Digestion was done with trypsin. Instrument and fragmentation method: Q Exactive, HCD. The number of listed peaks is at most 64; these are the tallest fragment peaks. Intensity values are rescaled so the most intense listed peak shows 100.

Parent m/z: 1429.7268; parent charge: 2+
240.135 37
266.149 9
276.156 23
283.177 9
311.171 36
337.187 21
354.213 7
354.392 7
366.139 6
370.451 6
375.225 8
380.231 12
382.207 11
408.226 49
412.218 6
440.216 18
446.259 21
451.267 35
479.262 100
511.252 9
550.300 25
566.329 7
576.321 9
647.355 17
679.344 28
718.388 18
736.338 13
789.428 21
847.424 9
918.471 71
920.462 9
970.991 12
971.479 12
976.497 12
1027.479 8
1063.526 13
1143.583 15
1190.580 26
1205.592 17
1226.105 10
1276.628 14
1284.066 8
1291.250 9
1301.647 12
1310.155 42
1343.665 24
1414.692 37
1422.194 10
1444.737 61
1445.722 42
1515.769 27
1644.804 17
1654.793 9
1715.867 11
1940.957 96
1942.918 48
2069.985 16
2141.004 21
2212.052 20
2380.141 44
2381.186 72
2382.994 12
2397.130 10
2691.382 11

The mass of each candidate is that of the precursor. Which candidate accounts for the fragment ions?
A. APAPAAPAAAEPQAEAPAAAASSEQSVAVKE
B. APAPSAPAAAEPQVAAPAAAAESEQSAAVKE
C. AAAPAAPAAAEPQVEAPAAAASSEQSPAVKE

Option A.

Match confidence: 99%
Fragment assignments:
* 276.16 = y2
* 375.23 = y3
* 446.26 = y4
* 976.50 = y9
* 1063.53 = y10
* 1205.59 = y12
* 1276.63 = y13
* 1444.74 = y15
* 1515.77 = y16
* 1644.80 = y17
* 1715.87 = y18
* 1940.96 = y20
* 970.99 = y20++
* 2069.99 = y21
* 2141.00 = y22
* 2212.05 = y23
* 2380.14 = y25
* 1190.58 = y25++
* 1226.11 = y26++
* 1310.16 = y28++
* 240.14 = b3
* 337.19 = b4
* 408.23 = b5
* 479.26 = b6
* 576.32 = b7
* 647.36 = b8
* 718.39 = b9
* 789.43 = b10
* 918.47 = b11
* 1143.58 = b13
* 1343.67 = b15
* 1414.69 = b16
* 1301.65 = y28-NH3++
* 380.23 = a5
* 451.27 = a6
* 266.15 = internal PAP
* 311.17 = internal APAA
* 382.21 = internal PAAAA
* 440.22 = internal PAAAE